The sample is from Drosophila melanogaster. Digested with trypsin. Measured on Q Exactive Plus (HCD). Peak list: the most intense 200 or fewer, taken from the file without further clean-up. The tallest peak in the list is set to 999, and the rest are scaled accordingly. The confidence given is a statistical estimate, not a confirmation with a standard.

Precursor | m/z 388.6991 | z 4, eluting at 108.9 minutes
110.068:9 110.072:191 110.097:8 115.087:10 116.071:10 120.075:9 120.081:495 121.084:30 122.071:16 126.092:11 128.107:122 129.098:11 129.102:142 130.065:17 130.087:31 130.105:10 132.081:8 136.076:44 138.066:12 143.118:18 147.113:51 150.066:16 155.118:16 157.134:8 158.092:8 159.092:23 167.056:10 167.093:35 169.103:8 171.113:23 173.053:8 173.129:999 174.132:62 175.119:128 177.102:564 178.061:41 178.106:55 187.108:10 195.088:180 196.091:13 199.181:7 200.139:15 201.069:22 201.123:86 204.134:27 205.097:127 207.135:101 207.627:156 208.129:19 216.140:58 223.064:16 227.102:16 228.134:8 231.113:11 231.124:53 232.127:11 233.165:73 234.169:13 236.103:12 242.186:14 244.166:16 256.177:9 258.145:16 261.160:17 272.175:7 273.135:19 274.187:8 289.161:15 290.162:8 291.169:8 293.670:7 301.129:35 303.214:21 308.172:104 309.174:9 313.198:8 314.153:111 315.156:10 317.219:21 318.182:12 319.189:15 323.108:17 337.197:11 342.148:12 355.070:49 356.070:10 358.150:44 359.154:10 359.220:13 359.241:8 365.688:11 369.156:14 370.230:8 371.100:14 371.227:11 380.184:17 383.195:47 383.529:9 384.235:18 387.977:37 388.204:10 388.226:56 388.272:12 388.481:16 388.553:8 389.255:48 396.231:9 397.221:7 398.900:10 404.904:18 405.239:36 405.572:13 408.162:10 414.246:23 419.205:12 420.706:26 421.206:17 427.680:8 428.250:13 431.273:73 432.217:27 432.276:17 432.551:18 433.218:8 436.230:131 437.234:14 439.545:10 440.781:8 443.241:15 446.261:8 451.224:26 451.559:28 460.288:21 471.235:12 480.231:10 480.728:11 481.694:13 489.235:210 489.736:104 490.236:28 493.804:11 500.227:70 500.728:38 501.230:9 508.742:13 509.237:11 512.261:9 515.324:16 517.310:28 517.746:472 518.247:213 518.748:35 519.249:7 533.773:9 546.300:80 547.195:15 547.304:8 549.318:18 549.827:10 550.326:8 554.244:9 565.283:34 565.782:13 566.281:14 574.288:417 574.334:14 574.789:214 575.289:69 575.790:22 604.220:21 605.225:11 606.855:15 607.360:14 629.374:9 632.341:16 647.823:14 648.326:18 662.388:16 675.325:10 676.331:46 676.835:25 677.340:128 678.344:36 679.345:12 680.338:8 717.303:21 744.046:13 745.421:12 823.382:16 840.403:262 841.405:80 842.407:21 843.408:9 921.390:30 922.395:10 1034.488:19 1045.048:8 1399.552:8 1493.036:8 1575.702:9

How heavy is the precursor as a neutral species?
1550.767 Da; that is (m/z − 1.00728) times 4.

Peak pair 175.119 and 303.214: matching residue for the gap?
gap=128.095; residue=lysine (K); residue mass=128.095

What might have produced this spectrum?
SIGFIGHYMDQKR, probability 0.99

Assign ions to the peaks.
imm. H 110.072
imm. F 120.081
imm. F M+1 121.084
imm. Y 136.076
IG-28 internal 143.118
y1-17 158.092
GH-28 internal 167.093
IG internal 171.113
a2 173.129
a2 M+1 174.132
y1 175.119
GF-28 internal 177.102
GF-28 internal M+1 178.106
GH internal 195.088
GH internal M+1 196.091
b2 201.123
GF internal 205.097
y3-17^2+ 207.627
y3-17^2+ M+1 208.129
y3^2+ 216.140
FI-28 internal 233.165
FI-28 internal M+1 234.169
b3 258.145
FI internal 261.160
HY-28 internal 273.135
HY internal 301.129
y2 303.214
IGH internal 308.172
IGH internal M+1 309.174
IGF internal 318.182
GHY internal 358.150
GHY internal M+1 359.154
y9^3+ 383.195
y9^3+ M+1 383.529
y3-17 414.246
y6^2+ 420.706
y6^2+ M+1 421.206
y3 431.273
y10^3+ 432.217
y3 M+1 432.276
y10^3+ M+1 432.551
y11^3+ 451.224
y11^3+ M+1 451.559
IGHY internal 471.235
y7-18^2+ 480.231
y7^2+ 489.235
y7^2+ M+1 489.736
y7^2+ M+2 490.236
y8-18^2+ 508.742
y8-17^2+ 509.237
y8^2+ 517.746
y8^2+ M+1 518.247
y8^2+ M+2 518.748
y8^2+ M+3 519.249
y4 546.300
HYMD internal 547.195
y4 M+1 547.304
y9-18^2+ 565.283
y9-18^2+ M+1 565.782
y9-18^2+ M+2 566.281
y9^2+ 574.288
y9^2+ M+1 574.789
y9^2+ M+2 575.289
y9^2+ M+3 575.790
y10^2+ 647.823
y10^2+ M+1 648.326
y11^2+ 676.331
y11^2+ M+1 676.835
y5 677.340
y5 M+1 678.344
y5 M+2 679.345
y6-17 823.382
y6 840.403
y6 M+1 841.405
y6 M+2 842.407
y6 M+3 843.408
y8 1034.488

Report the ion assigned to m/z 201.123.
The m/z 201.123 peak is b2, meaning the first 2 residues (SI), charge 1+.